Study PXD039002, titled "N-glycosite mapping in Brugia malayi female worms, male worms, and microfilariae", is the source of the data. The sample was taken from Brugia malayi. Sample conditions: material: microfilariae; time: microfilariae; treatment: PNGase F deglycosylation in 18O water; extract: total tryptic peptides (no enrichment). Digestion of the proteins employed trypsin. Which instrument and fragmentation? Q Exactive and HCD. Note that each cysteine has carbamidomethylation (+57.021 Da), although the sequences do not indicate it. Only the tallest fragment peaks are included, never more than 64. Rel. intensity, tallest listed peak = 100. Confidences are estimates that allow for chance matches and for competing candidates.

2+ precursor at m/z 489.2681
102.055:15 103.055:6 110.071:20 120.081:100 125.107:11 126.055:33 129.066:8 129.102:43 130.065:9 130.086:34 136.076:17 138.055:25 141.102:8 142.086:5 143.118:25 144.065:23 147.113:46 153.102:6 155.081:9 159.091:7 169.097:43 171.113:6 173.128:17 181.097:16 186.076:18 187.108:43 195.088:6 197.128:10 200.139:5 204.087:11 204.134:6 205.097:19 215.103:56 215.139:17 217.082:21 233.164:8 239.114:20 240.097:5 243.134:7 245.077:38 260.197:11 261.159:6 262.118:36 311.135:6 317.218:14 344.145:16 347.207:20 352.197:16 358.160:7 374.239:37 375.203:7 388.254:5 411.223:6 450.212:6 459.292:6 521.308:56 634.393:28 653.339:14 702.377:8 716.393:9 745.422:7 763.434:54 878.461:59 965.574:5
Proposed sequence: VDEIFGGIK
Reliability: 99%
Modified residues: none; Molecular formula: C45H72N10O14; Share of listed intensity explained: 64%; Bonds covered: 8 of 8; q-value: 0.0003; Protein match: H/ACA ribonucleoprotein complex subunit (Bm6988, A0A0H5SCX0); Residues: 84-92; Precursor neutral mass: 976.522 Da
Explained peaks: y1 147.11; y2 260.20; y3 317.22; y4 374.24; y5 521.31; y5^2 261.16; y6 634.39; y7 763.43; y8 878.46; b2 215.10; b3 344.15; y1-H2O 129.10; y1-NH3 130.09; y7-H2O 745.42; a2 187.11; int GI-CO 143.12; int GI 171.11; int FG 205.10; int EI-CO 215.14; int DE-CO 217.08; int EI 243.13; int DE 245.08; int FGG 262.12; int DEI 358.16; int IFGG 375.20; imm E 102.06; imm F 120.08
Probable second peptide in the scan: THLPGFVEQAGALK, 3+, precursor 489.94. Ions: b2 239.11; b3 352.20; y4 388.25; y5 459.29; b6 653.34; y7 716.39